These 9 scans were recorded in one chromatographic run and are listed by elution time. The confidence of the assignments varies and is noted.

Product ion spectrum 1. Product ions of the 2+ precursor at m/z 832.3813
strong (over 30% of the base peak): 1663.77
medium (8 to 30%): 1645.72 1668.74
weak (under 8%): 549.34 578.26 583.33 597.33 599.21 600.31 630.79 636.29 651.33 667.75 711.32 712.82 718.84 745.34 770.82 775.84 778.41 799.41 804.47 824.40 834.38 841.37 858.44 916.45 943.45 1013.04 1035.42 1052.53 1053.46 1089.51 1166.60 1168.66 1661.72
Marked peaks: 824.40 b8; 1052.53 y9; 711.32 y13-H2O++
Candidate: HSNSDAIVYVGC(+57.02)GER 0.60 / something unlisted 0.40
Observed mass: 1662.748 Da

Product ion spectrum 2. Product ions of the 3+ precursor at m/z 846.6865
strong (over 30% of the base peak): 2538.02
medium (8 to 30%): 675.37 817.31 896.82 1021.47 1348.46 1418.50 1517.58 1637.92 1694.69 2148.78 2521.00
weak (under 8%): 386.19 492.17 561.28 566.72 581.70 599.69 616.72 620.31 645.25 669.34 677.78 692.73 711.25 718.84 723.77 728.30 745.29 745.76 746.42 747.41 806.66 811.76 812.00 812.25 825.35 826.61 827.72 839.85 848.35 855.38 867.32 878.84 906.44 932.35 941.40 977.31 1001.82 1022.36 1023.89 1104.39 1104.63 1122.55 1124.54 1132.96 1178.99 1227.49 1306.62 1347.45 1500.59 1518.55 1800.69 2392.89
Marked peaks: 1021.47 y9; 1418.50 b12; 1517.58 b13; 675.37 y6; 896.82 b15++; 1306.62 y12; 812.25 b7-NH3; 825.35 prec-CH4SO+++; 855.38 y15++; 906.44 y8; 616.72 b10++; 1347.45 b11; 1104.39 b9; 932.35 b16++; 746.42 y7
Candidate: NADM(+15.99)HEDM(+15.99)QQDAVDC(+57.02)ASQALEK 0.90
Modifications: oxidation on M4, oxidation on M8 and carbamidomethylation on C15; Error: +10.7 ppm; Backbone bonds with an ion: 9 of 21; Observed mass: 2537.038 Da; Order not shown by the fragments: N1-D7, M8-Q9, S17-K22

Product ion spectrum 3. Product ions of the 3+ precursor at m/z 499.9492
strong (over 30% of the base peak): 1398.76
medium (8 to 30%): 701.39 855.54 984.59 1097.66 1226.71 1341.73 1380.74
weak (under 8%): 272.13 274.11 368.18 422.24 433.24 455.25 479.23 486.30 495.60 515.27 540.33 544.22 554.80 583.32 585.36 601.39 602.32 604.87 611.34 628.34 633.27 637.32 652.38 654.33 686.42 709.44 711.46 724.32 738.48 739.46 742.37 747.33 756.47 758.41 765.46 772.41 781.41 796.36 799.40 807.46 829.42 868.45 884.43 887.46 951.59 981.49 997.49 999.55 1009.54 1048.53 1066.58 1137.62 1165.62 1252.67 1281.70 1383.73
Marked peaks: 1398.76 y13; 1341.73 y12; 855.54 y8; 1380.74 y13-H2O; 1097.66 y10; 984.59 y9; 1226.71 y11; 486.30 y5-NH3; 739.46 y7-NH3; 756.47 y7; 742.37 b7; 1165.62 b11; 540.33 y10-H2O++; 583.32 b11++; 738.48 y7-H2O
Candidate: VGDEIEVRPGIVSK 0.99
Modifications: none; Error: +3.9 ppm; Backbone bonds with an ion: 8 of 13; Organism: Phytophthora nicotianae; Observed mass: 1496.826 Da; Order not shown by the fragments: R8-I11, V12-K14

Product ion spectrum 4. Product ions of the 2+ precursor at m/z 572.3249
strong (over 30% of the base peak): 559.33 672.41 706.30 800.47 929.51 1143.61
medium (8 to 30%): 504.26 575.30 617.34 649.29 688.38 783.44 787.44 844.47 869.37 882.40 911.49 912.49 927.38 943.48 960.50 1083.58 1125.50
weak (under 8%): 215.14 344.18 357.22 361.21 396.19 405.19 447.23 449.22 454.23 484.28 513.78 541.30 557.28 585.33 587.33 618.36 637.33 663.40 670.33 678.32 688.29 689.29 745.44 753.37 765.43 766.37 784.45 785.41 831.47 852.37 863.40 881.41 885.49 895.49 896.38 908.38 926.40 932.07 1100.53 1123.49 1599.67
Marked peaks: 929.51 y8; 559.33 y5; 800.47 y7; 672.41 y6; 783.44 y7-NH3; 912.49 y8-NH3; 585.33 b5; 454.23 b4-H2O; 484.28 LEQL internal; 215.14 b2; 357.22 y3-NH3; 344.18 b3
Candidate: TLEQLGQNLK 0.90
Modifications: none; Error: +5.0 ppm; Backbone bonds with an ion: 4 of 9; Observed mass: 1142.635 Da; Order not shown by the fragments: T1-L2, G6-K10

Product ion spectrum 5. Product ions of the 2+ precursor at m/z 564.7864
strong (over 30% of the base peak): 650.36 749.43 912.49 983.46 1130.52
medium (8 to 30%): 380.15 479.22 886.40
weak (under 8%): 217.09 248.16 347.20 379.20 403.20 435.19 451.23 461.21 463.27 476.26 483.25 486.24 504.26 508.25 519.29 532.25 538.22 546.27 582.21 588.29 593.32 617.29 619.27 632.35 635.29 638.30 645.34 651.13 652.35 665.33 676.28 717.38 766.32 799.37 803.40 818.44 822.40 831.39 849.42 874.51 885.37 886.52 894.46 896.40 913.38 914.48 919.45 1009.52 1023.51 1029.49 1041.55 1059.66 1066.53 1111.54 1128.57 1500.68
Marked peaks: 912.49 y8; 650.36 y6; 749.43 y7; 380.15 b3; 479.22 b4; 379.20 y3; 1023.51 y9-H2O; 619.27 b6-H2O; 1128.57 prec; 632.35 y6-H2O; 248.16 y2; 403.20 SAIM internal
Candidate: SEYVSAIMTK 0.99
Modifications: none; Error: +4.4 ppm; Backbone bonds with an ion: 5 of 9; Observed mass: 1127.558 Da; Order not shown by the fragments: S1-E2, S5-I7, T9-K10
Looks chimeric with: FPSFM(+15.99)SAEAK (2+), giving 347.20 y3; 799.37 y7; 886.40 y8; 913.38 b8; 983.46 y9

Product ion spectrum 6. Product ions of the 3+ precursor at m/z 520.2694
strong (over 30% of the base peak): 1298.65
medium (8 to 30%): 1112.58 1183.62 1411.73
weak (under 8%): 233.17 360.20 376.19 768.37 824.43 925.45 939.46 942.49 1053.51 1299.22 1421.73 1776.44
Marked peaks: 1298.65 y12; 1411.73 y13; 1183.62 y11; 1112.58 y10; 925.45 y8-NH3; 233.17 a2; 360.20 y3; 376.19 b3
Candidate: FIDAGIPVRDDNAR 0.90
Modifications: none; Error: -2.3 ppm; Backbone bonds with an ion: 5 of 13; Observed mass: 1557.786 Da; Order not shown by the fragments: G5-D11, N12-R14

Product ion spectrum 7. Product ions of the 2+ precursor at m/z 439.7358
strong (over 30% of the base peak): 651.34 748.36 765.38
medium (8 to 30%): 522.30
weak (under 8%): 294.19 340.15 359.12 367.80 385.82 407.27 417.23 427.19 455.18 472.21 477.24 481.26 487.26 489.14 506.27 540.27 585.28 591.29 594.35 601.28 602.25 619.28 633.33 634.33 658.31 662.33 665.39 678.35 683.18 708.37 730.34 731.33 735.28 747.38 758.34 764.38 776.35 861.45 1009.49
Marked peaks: 765.38 y6; 748.36 y6-NH3; 651.34 y5; 522.30 y4; 472.21 b4; 359.12 NED internal; 407.27 y3; 294.19 y2; 455.18 b4-NH3; 747.38 y6-H2O; 585.28 b5; 340.15 b3-NH3; 633.33 y5-H2O
Candidate: LNEDLFK 0.99
Modifications: none; Error: +2.9 ppm; Backbone bonds with an ion: 5 of 6; Observed mass: 877.457 Da; Order not shown by the fragments: F6-K7

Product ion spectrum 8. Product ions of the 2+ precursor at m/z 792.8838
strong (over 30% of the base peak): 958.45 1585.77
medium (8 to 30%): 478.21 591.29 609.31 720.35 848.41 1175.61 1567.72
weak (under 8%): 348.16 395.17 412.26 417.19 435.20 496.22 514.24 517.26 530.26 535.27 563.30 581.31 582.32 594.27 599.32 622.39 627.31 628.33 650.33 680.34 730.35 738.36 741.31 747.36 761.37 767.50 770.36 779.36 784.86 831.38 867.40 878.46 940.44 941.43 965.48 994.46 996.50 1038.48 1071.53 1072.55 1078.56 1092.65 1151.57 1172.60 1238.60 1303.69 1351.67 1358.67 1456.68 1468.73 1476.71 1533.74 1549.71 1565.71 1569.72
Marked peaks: 958.45 y9; 609.31 b5-H2O; 1071.53 y10; 496.22 b4-H2O; 627.31 b5; 941.43 y9-NH3; 1358.67 y12; 517.26 y5; 599.32 a5; 514.24 b4; 747.36 y7; 940.44 y9-H2O; 395.17 b3-H2O
Candidate: EPWTIPNTEPDSAK 0.90
Modifications: none; Error: +4.0 ppm; Backbone bonds with an ion: 5 of 13; Observed mass: 1583.753 Da; Order not shown by the fragments: E1-P2, W3-T4, P6-N7, T8-E9, P10-K14

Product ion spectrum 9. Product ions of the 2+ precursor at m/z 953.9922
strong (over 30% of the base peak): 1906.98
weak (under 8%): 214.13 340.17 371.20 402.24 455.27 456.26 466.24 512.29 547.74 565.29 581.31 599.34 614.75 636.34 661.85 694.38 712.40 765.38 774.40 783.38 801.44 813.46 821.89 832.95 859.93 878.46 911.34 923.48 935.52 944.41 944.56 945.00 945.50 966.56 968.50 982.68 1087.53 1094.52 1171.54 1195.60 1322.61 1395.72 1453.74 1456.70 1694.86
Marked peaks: 1906.98 prec; 455.27 b4; 1195.60 y11; 712.40 b7; 1094.52 y10; 466.24 y4; 636.34 y6; 878.46 y8; 765.38 y7; 581.31 b6-H2O; 694.38 b7-H2O; 945.00 prec-H2O++; 1395.72 y13; 774.40 y15-H2O++; 813.46 b8; 565.29 y5; 512.29 b5
Candidate: VNQIGSITESIEAVTM(+15.99)AK 0.99
Modifications: oxidation on M16; Error: -1.0 ppm; Backbone bonds with an ion: 9 of 17; Observed mass: 1905.970 Da; Order not shown by the fragments: V1-I4, S6-I7, E9-S10, T15-K18

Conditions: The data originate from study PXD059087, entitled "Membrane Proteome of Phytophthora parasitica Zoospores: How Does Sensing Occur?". The sample derives from Phytophthora nicotianae. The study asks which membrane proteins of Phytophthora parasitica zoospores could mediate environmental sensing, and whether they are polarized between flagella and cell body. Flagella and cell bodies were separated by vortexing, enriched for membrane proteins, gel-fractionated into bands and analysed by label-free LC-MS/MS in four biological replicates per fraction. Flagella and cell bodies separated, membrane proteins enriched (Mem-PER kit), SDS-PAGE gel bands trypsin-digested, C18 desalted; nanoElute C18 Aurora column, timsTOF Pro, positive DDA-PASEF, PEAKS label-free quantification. Sample details: material: zoospore flagella membrane fraction; time: zoospore stage; medium: V8 liquid medium, then 2% water agar for 7 days, zoospores released in water; extract: membrane-enriched (Mem-PER), SDS-PAGE gel band in-gel tryptic digest. Cleavage enzyme: trypsin. Instrument for these spectra: timsTOF Pro.